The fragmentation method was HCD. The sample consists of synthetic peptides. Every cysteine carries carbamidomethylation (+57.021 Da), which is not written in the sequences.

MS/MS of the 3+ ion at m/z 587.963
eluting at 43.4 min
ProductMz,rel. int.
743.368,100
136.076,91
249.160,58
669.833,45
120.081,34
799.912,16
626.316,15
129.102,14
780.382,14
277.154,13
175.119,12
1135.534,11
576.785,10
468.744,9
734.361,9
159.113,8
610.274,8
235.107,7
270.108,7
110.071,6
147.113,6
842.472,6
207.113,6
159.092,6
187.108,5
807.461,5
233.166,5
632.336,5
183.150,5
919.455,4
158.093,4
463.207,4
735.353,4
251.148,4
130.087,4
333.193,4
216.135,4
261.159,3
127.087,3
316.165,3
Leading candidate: YLFSVSERGIFCAGR - 99%
Backbone bonds with an ion: 10 of 14; Precursor neutral mass: 1760.867 Da
Fragment ions: 120.081: F immonium, 136.076: Y immonium, 158.093: y1-NH3, 159.113: internal SV-CO, 175.119: y1, 187.108: internal SV, 207.113: internal FS-CO, 233.166: internal LF-CO, 235.107: internal FS, 249.160: a2, 261.159: internal LF, 277.154: b2, 463.207: y4, 468.744: y8++, 576.785: y10++, 610.274: y5, 626.316: y11++, 669.833: y12++, 734.361: y13-H2O++, 743.368: y13++, 780.382: y7, 799.912: y14++, 919.455: y8-NH3, 1135.534: y10-NH3